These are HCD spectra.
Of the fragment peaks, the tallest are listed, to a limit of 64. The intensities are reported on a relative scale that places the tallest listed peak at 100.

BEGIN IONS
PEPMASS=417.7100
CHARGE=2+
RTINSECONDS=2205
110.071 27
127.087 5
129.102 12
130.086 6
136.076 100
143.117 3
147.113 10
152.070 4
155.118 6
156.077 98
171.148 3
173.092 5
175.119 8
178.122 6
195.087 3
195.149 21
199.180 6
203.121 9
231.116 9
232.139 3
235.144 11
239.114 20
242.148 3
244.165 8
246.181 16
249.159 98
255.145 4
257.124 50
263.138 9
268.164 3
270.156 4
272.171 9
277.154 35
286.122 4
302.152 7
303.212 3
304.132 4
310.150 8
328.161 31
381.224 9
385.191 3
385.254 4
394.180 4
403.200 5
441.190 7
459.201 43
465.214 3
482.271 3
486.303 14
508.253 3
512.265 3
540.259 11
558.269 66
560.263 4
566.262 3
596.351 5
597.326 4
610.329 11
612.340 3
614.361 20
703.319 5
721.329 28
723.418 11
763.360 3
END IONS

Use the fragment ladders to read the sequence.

Since the precursor at m/z 417.7100 has charge 2+, its neutral mass is 833.405 Da.

Take water plus a proton (19.018) as the start and read the y series from the C-terminus:
y1 156.077: +137.059 = H
y2 257.124: +101.047 = T
y3 328.161: +71.037 = A
y4 459.201: +131.040 = M
y5 558.269: +99.068 = V
y6 721.329: +163.060 = Y
Intact peptide (MH+) less the final y ion: 113.08 = L/I

Sequence matched: IYVMATH (theoretical mass 833.411 Da). Note that the steps do not separate L from I.

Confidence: firm, 99%
Matched peaks: Imm-H (110.071) | Imm-Y (136.076) | y1 (156.077) | internal AT (173.092) | internal VM-CO (203.121) | internal VM (231.116) | internal YV-CO (235.144) | y2-H2O (239.114) | a2 (249.159) | y2 (257.124) | internal YV (263.138) | b2 (277.154) | internal MAT-H2O (286.122) | internal VMA (302.152) | internal MAT (304.132) | y3-H2O (310.150) | y3 (328.161) | internal YVM (394.180) | internal VMAT (403.200) | y4-H2O (441.190) | y4 (459.201) | internal YVMA (465.214) | y5-H2O (540.259) | y5 (558.269) | y6-H2O (703.319) | y6 (721.329)